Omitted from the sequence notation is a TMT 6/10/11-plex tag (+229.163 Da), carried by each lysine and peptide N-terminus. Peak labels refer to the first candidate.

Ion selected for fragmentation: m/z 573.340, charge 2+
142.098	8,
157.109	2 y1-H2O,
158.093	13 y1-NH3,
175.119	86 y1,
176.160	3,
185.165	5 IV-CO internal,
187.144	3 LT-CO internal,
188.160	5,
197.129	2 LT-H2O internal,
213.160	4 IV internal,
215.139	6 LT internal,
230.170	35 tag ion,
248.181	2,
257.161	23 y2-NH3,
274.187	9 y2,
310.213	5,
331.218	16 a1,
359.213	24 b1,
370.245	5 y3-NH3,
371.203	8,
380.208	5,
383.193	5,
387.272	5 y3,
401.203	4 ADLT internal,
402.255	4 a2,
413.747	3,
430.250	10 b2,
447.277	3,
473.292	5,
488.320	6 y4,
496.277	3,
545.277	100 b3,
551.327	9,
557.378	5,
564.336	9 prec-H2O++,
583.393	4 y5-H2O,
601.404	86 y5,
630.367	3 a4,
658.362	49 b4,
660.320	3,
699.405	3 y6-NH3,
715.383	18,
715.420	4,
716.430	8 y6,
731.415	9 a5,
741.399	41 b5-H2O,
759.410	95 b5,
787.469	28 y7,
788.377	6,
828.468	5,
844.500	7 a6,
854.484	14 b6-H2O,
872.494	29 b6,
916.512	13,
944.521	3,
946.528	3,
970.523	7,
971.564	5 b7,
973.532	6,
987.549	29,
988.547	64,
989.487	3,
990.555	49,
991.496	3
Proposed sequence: EADLTIVR [near certain, 99%]
Chemical formula: C47[13C]4H89N12[15N]O16 | Theoretical neutral mass: 1144.6655 Da | Matched intensity: 73% | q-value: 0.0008 | Neutral mass: 1144.665 Da | Order taken from the database: none

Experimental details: The specimen is from Drosophila melanogaster. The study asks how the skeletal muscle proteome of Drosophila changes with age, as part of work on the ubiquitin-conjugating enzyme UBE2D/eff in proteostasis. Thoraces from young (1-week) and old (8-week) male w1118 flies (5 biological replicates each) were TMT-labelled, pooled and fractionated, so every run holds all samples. Sample details: run type: fraction series; strain: w1118; material: thorax (skeletal muscle), male; mixed conditions: age 1 week and 8 weeks; fraction: 7. The enzyme used for digestion was trypsin. Setup: Orbitrap Fusion, HCD.